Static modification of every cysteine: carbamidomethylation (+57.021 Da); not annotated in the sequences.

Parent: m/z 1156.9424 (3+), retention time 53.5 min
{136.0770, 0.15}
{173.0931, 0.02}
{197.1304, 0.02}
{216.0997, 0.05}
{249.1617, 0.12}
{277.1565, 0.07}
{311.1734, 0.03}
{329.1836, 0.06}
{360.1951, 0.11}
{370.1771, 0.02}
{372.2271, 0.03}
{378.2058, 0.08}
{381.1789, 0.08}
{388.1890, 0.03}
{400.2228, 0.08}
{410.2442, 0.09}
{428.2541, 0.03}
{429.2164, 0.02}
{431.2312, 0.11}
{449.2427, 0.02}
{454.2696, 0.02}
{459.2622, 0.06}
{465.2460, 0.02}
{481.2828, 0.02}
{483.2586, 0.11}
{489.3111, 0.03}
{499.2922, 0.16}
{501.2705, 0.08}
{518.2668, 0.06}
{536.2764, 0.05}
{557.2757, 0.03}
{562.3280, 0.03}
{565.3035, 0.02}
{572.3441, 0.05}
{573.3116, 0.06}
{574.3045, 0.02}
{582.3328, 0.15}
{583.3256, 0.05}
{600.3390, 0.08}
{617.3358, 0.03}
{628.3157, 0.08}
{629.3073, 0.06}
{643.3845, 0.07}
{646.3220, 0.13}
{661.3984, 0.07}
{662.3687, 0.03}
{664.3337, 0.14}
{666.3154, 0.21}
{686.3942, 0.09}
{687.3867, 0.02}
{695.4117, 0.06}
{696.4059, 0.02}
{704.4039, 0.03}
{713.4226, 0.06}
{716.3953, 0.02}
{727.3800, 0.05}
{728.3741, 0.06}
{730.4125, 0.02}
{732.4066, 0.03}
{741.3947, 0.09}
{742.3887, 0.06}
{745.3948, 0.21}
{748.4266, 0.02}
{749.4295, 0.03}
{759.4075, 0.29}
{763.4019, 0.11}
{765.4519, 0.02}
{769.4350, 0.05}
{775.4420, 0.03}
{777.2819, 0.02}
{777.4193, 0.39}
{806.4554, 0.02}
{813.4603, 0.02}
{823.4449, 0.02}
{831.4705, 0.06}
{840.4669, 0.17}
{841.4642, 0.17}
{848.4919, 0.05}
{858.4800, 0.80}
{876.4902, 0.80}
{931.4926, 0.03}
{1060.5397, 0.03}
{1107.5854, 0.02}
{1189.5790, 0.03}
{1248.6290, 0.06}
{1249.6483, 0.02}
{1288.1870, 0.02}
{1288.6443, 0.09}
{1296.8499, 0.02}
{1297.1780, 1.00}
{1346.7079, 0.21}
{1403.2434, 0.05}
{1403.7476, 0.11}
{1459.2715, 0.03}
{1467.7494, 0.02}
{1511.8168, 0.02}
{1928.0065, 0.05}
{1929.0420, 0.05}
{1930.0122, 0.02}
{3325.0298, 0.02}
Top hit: YLTASQLVPPADIGDLREQLVEENTGSLSGPAK 99%
Modified residues: none
Explained intensity: 62%
Bond coverage: 17 of 32
Organism: Homo sapiens
Measured neutral mass: 3467.805 Da
What each peak is: y4 at 372.2271 | y5 at 459.2622 | y6 at 572.3441 | y8 at 716.3953 | y10 at 931.4926 | y11 at 1060.5397 | y12 at 1189.5790 | y13 at 1288.6443 | y18 at 1928.0065 | y24++ at 1248.6290 | y25++ at 1297.1780 | y26++ at 1346.7079 | y27++ at 1403.2434 | b2 at 277.1565 | b3 at 378.2058 | b4 at 449.2427 | b5 at 536.2764 | b6 at 664.3337 | b7 at 777.4193 | b8 at 876.4902 | y9-H2O++ at 400.2228 | b3-H2O at 360.1951 | b4-H2O at 431.2312 | b5-H2O at 518.2668 | b6-H2O at 646.3220 | b7-H2O at 759.4075 | b8-H2O at 858.4800 | a2 at 249.1617 | a7 at 749.4295 | a8 at 848.4919 | int(TA) at 173.0931 | int(VP) at 197.1304 | int(SQ) at 216.0997 | int(SQL-H2O) at 311.1734 | int(SQL) at 329.1836 | int(PPAD) at 381.1789 | int(SQLV) at 428.2541 | immonium Y at 136.0770 | y27++ iso1 at 1403.7476

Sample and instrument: The sample was obtained from Homo sapiens. Enzyme: trypsin. MS2 fragmentation method: HCD.